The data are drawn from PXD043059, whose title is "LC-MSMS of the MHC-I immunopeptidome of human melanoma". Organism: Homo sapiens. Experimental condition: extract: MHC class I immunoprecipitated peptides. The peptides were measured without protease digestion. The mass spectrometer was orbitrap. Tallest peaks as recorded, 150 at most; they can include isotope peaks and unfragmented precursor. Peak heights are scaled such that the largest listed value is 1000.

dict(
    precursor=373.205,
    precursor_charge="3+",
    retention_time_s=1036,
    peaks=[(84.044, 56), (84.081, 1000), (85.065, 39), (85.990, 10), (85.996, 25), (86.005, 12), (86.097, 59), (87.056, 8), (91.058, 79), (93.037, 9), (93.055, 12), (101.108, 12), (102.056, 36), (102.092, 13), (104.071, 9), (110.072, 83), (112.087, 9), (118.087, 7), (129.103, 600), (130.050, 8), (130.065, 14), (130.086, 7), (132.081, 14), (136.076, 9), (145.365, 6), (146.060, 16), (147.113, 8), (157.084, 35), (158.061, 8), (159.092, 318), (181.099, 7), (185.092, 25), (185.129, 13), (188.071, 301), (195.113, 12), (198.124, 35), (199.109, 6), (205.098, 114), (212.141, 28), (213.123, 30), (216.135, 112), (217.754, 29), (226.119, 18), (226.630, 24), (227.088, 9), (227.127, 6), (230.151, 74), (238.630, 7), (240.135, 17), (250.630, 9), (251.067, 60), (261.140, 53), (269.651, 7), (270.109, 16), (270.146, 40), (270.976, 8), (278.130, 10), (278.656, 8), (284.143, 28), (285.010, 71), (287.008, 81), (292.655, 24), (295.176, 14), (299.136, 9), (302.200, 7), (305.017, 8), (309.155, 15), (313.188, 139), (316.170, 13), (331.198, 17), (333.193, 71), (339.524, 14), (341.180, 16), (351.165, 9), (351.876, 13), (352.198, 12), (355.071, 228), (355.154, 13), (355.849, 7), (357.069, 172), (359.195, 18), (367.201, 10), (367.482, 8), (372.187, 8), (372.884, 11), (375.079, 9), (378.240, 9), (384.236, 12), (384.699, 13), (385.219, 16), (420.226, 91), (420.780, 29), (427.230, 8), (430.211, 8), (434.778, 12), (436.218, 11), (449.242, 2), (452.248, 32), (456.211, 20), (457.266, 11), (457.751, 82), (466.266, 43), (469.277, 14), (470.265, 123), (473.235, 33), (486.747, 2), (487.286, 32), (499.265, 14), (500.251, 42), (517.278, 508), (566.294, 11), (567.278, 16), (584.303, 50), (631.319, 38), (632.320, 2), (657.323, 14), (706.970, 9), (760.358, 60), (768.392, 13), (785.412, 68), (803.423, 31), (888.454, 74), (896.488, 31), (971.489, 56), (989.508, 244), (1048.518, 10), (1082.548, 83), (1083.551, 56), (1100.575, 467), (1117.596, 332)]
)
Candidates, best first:
* KTKENPSKW [99%]
Modified residues: none
Formula: C50H80N14O15
Bonds covered: 8 of 8
Organism: Homo sapiens
Observed mass: 1116.593 Da
Stretches of unproven order: none
Peak assignments:
ion	m/z
immonium E-H2O	84.044
immonium K-NH3	84.081
immonium N	87.056
a_1	101.108
immonium E	102.056
immonium W	159.092
y_1	205.098
b_2-H2O	212.141
b_2-NH3	213.123
b_2	230.151
y_4-NH3^2	250.630
b_5-NH3^2	292.655
int PSK-H2O	295.176
int NPS	299.136
int PSK	313.188
y_2-NH3	316.170
y_2	333.193
b_6-NH3^2	341.180
int TKE	359.195
prec-H2O^3	367.201
int KEN	372.187
b_7-NH3^2	384.699
y_3	420.226
int NPSK	427.230
y_7-NH3^2	436.218
b_8^2	457.266
b_4-H2O	469.277
b_4-NH3	470.265
int TKEN	473.235
y_8-NH3^2	486.747
b_4	487.286
y_4-H2O	499.265
y_4-NH3	500.251
y_4	517.278
b_5-NH3	584.303
y_5	631.319
y_5 M+1	632.320
y_6	760.358
b_7-NH3	768.392
b_7	785.412
y_7	888.454
b_8-NH3	896.488
y_8-H2O	971.489
y_8	989.508
prec	1117.596